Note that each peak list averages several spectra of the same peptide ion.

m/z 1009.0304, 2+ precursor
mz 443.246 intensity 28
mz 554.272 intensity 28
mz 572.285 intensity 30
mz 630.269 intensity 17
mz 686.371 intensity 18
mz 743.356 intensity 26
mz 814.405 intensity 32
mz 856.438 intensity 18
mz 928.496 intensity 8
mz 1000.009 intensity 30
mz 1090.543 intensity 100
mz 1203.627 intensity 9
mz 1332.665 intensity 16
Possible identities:
#1 ETLVELELPHLLHSC(+57.02)AR (firm, 99%)
PTMs: carbamidomethylation on C15
Formula: C88H145N25O27S
Monoisotopic mass: 2016.0462 Da
Matched intensity: 93%
Order taken from the database: E1-V4, P9-H10, H13-R17
Annotated peaks: 1090.543 is y9, 814.405 is b7, 1000.009 is precursor-H2O²⁺, 572.285 is b5, 554.272 is b5-H2O, 443.246 is b4, 743.356 is y6, 856.438 is y7, 630.269 is y5, 1332.665 is y11, 1203.627 is y10

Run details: Derived from Zea mays. Ion dissociation was performed by CID.